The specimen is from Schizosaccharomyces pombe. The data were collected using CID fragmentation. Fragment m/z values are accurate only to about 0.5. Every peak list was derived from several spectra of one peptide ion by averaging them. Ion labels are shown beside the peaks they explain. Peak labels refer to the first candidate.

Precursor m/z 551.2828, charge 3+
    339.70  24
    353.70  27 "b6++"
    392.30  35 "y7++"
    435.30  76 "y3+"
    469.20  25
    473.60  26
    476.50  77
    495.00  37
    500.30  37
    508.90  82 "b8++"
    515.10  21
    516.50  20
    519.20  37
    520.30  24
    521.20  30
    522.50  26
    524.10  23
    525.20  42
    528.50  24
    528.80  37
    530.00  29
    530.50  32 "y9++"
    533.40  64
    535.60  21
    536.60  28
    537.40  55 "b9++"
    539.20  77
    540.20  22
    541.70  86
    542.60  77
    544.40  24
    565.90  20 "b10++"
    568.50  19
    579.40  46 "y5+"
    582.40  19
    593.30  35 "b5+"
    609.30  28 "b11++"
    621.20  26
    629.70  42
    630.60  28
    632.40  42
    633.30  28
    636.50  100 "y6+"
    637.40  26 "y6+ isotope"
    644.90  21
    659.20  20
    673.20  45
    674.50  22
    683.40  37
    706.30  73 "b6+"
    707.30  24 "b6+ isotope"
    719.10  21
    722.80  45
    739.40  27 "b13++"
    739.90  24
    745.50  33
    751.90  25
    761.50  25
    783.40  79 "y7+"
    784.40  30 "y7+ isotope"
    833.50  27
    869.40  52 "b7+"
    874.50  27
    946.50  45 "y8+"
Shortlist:
1. HNVQNIYFGGSFIR (0.99)
Modifications: none
Share of listed intensity explained: 37%
From protein: Pantothenate kinase (SPBC4B4.01c, O74962)
Residues: 335-348
Protein's organism: Schizosaccharomyces pombe
Order taken from the database: H1-N5, F12-I13